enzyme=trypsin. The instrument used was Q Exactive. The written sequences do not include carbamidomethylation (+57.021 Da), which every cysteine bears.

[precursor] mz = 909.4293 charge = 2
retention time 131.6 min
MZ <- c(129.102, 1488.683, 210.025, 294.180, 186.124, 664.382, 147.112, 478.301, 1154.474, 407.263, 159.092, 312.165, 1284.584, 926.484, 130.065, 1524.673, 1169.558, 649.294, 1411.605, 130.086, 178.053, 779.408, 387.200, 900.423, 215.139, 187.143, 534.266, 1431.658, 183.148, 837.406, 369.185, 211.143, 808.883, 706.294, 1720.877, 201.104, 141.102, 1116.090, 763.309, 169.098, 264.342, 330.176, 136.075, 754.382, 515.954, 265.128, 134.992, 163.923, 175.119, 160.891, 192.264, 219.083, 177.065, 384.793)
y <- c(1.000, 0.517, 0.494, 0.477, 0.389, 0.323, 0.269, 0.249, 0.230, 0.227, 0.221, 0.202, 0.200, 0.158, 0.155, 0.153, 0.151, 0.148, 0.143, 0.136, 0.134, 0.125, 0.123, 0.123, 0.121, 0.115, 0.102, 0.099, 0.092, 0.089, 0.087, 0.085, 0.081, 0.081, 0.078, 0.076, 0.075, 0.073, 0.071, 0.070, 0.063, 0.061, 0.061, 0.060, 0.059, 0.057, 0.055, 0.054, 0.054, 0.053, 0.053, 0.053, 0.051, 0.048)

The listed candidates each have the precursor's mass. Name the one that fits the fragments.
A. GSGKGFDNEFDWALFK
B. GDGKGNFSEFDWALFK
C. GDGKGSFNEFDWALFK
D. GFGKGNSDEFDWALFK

Option: A; peptide: GSGKGFDNEFDWALFK. For the b and y ions, the match counts are 21 for A, 11 for B, 13 for C and 11 for D.

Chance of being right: 0.99
Ions assigned: 147.11 is y(1), 294.18 is y(2), 407.26 is y(3), 478.30 is y(4), 664.38 is y(5), 779.41 is y(6), 926.48 is y(7), 1169.56 is y(9), 1284.58 is y(10), 1431.66 is y(11), 1488.68 is y(12), 808.88 is y(13)^2, 837.41 is y(14)^2, 330.18 is b(4), 387.20 is b(5), 534.27 is b(6), 649.29 is b(7), 1154.47 is b(11), 1411.61 is b(13), 706.29 is b(13)^2, 1524.67 is b(14), 129.10 is y(1)-H2O, 130.09 is y(1)-NH3, 312.17 is b(4)-H2O, 369.19 is b(5)-H2O, 900.42 is p-H2O^2, 186.12 is internal-GK, 159.09 is imm. W